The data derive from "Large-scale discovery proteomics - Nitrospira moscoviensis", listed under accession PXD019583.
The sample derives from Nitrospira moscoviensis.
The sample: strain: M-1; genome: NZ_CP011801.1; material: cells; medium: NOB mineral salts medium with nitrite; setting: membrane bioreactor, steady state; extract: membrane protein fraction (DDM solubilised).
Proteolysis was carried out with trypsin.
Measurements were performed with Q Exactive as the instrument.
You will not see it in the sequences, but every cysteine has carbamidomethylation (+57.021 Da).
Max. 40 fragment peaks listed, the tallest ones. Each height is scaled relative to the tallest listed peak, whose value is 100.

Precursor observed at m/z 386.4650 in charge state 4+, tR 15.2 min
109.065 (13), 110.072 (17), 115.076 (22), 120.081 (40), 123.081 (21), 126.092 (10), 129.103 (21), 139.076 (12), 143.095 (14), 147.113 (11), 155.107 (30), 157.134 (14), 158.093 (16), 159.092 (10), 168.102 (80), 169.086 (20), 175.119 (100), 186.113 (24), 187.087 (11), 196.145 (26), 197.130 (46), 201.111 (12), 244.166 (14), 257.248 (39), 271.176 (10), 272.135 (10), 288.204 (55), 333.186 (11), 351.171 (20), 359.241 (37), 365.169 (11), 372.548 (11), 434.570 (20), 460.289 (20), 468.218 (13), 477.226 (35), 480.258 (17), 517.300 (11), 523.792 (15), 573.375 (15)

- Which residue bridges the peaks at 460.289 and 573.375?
  The gap amounts to 113.086; the matching residue is leucine or isoleucine (L/I) at residue mass 113.084.

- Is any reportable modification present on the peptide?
  The answer is no.

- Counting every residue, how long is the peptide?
  13 residues long.

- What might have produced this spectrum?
  1. QLADRDRDLTALR 99%

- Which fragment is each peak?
  175.119 y1+; 288.204 y2+; 359.241 y3+; 460.289 y4+; 573.375 y5+; 372.548 y9+++; 434.570 y11+++; 158.093 y1-NH3+; 271.176 y2-NH3+; 477.226 b8-NH3++

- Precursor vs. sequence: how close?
  Theory gives m/z 386.4641; the error is then +2.3 ppm.

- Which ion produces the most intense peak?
  That's y1+ at m/z 175.119, in other words the last residue (R), charge 1+.